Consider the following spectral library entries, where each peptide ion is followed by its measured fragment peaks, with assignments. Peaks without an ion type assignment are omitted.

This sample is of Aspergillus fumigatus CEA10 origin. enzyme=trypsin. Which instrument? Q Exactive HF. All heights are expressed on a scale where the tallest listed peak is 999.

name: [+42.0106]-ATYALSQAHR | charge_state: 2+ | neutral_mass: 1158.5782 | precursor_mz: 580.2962
136.076:999 imm. Y
175.120:348 y1
215.102:230 b2
336.153:128 int(TYA)
350.172:117 a3
360.156:224 b3-H2O
378.166:371 b3
511.273:180 y4
598.304:563 y5
711.389:554 y6
782.429:749 y7
945.482:185 y8
END
Probability: 99%

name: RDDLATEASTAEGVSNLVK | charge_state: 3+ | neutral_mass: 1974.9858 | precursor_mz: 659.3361
129.103:834 y1-H2O
130.086:278 y1-NH3
145.097:243 int(AT-CO)
147.113:484 y1
155.080:107 int(AT-H2O)
173.092:312 int(AT)
201.087:151 int(EA)
202.082:158 int(SN)
213.086:211 int(TE-H2O)
231.097:209 int(TE)
242.113:172 b4-NH3++
244.130:115 int(GVS)
246.182:310 y2
258.108:114 int(AEG)
315.165:196 int(SNL)
387.162:310 b3
473.310:204 y4
500.249:210 b4
560.339:276 y5
571.282:657 b5
654.319:403 b6-H2O
672.328:377 b6
716.433:669 y7
801.374:999 b7
827.457:147 y8-H2O
844.422:210 y17-NH3++
845.477:486 y8
872.409:436 b8
916.502:285 y9
941.427:250 b9-H2O
1017.554:180 y10
1042.479:172 b10-H2O
END
Probability: 99%

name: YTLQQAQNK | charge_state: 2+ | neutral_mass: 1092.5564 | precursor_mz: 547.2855
129.102:119 y1-H2O
130.086:30 y1-NH3
136.076:999 imm. Y
147.113:66 y1
187.144:71 int(TL-CO)
197.128:15 int(TL-H2O)
200.102:46 int(QA)
215.139:16 int(TL)
237.123:197 a2
242.149:69 int(LQ)
244.130:53 y2-NH3
247.108:132 b2-H2O
257.124:27 int(QQ)
261.155:84 y2
265.118:81 b2
328.162:41 int(QQA)
343.197:21 int(TLQ)
360.190:39 b3-H2O
370.207:31 int(LQQ)
371.203:33 y3-H2O
372.189:58 y3-NH3
389.212:35 y3
460.251:115 y4
571.289:53 y5-NH3
588.312:62 y5
699.343:83 y6-NH3
716.372:52 y6
829.453:75 y7
930.499:32 y8
END
Probability: 99%